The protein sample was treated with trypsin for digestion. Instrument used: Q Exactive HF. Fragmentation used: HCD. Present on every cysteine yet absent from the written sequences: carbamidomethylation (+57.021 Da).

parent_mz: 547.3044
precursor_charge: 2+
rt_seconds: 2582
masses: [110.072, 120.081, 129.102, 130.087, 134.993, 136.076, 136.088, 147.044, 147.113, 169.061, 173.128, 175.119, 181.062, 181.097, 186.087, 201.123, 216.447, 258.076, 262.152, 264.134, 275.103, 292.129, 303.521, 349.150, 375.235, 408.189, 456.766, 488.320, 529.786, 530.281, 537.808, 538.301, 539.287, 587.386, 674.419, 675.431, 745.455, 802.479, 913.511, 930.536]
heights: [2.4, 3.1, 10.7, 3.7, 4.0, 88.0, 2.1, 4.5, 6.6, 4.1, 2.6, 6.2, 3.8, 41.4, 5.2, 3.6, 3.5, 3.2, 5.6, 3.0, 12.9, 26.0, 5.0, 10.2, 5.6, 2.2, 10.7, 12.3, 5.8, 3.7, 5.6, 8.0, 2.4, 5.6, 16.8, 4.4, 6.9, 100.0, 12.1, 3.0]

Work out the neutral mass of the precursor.
Taking the proton mass 1.00728 off the m/z and then multiplying by 2 gives 1092.594 Da.

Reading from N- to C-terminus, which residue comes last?
Arginine (R)

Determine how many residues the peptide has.
A total of 10 residues.

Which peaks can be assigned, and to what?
{"y1 +R": 175.119, "y2 +S": 262.152, "y3 +L": 375.235, "y4 +L": 488.320, "y5 +V": 587.386, "y6 +S": 674.419, "y7 +A": 745.455, "y8 +G": 802.479, "y9 +Q": 930.536, "b2 +YQ": 292.129, "b3 +G": 349.150, "y9-NH3": 913.511, "y9-H2O++": 456.766, "b2-NH3": 275.103, "a2": 264.134, "prec-H2O++": 538.301, "int(LS-CO)": 173.128, "int(QG)": 186.087, "int(LS)": 201.123, "imm(Y)": 136.076}

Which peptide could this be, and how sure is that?
YQGASVLLSR, secure, 99%

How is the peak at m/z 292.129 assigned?
Assignment for m/z 292.129: b2, i.e. the first 2 residues (YQ), charge 1+.

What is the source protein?
3-isopropylmalate dehydratase small subunit (leuD, A0A3D9IAE7, Cohnella phaseoli), residues 65 to 74.